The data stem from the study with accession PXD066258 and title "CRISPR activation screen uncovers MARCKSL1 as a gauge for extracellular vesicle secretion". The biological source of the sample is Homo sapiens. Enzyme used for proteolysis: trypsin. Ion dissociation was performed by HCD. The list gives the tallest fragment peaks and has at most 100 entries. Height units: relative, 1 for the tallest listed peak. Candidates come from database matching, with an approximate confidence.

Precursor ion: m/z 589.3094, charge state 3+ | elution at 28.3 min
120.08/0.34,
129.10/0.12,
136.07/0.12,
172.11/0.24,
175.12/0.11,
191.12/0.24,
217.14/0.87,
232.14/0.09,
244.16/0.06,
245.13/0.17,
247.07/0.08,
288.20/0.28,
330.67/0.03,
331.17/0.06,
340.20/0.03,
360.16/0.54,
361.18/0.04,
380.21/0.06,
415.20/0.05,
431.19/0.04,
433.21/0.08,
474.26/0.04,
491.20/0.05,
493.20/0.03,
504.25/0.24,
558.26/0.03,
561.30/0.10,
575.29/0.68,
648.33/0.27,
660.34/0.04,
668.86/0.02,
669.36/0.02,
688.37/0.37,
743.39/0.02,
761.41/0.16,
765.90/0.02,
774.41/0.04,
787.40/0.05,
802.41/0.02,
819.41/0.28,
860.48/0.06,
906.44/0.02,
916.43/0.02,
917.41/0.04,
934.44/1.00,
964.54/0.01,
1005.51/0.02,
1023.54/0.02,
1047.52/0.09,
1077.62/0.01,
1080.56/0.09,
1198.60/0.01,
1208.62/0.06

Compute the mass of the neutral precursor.
It is 1764.906 Da, since (m/z − 1.00728) × 3 gives that value.

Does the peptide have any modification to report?
None.

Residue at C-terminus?
Arginine, symbol R.

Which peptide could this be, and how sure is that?
AFPNKQGYVLSSIEGR (0.99)

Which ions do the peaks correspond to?
120.08 -> immonium F; 136.07 -> immonium Y; 175.12 -> y1+; 191.12 -> a2+; 232.14 -> y2+; 340.20 -> internal-PNK; 361.18 -> y3+; 474.26 -> y4+; 561.30 -> y5+; 648.33 -> y6+; 660.34 -> y12-NH3++; 668.86 -> y12++; 669.36 -> y12++ M+1; 761.41 -> y7+; 765.90 -> y14-NH3++; 774.41 -> y14++; 787.40 -> b15-H2O++; 860.48 -> y8+; 906.44 -> b8+; 1005.51 -> b9+; 1023.54 -> y9+; 1080.56 -> y10+; 1208.62 -> y11+

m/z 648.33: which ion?
You are looking at y6+ at m/z 648.33, which corresponds to the last 6 residues (SSIEGR), charge 1+.

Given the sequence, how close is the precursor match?
The m/z calculates to 589.3126, so the error is -5.4 ppm.

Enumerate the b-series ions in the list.
b8 and b9.

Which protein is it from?
Mitotic checkpoint protein BUB3 (BUB3, O43684), residues 187 to 202.